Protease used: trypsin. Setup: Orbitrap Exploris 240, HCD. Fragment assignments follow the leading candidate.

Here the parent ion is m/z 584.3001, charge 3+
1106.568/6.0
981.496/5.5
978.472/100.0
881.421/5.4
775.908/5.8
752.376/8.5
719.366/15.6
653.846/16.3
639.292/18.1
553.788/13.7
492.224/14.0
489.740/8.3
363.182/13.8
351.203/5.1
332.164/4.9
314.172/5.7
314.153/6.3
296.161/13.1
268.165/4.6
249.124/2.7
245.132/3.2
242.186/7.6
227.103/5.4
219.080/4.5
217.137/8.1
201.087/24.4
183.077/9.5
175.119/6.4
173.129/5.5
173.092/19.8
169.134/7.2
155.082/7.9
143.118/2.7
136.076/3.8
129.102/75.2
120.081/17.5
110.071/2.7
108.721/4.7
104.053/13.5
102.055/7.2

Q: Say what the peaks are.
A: 102.055 a(1), 104.053 immonium M, 120.081 immonium F, 173.092 a(2), 175.119 y(1), 183.077 b(2)-18, 201.087 b(2), 217.137 int(LM-28), 219.080 int(MS), 227.103 int(PE), 242.186 int(LK), 245.132 int(LM), 296.161 b(3)-18, 314.153 int(LMS-18), 314.172 b(3), 332.164 int(LMS), 363.182 y(3), 489.740 y(8)^2, 492.224 y(4), 553.788 y(9)^2, 639.292 y(5), 653.846 y(11)^2, 719.366 y(12)^2, 752.376 y(6), 775.908 y(13)^2, 881.421 y(7), 978.472 y(8), 1106.568 y(9)

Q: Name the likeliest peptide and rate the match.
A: EALMSLKPELFEGMR
Confidence in the match: 99%
Close rivals: none

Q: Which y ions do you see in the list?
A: y1, y3, y4, y5, y6, y7, y8, y9, y11, y12 and y13.

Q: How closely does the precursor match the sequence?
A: Calculated m/z: 584.3004; error: -0.5 ppm.

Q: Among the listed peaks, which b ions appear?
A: b2 and b3.

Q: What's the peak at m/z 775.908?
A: The ion y(13)^2 accounts for m/z 775.908: the last 13 residues (LMSLKPELFEGMR), charge 2+.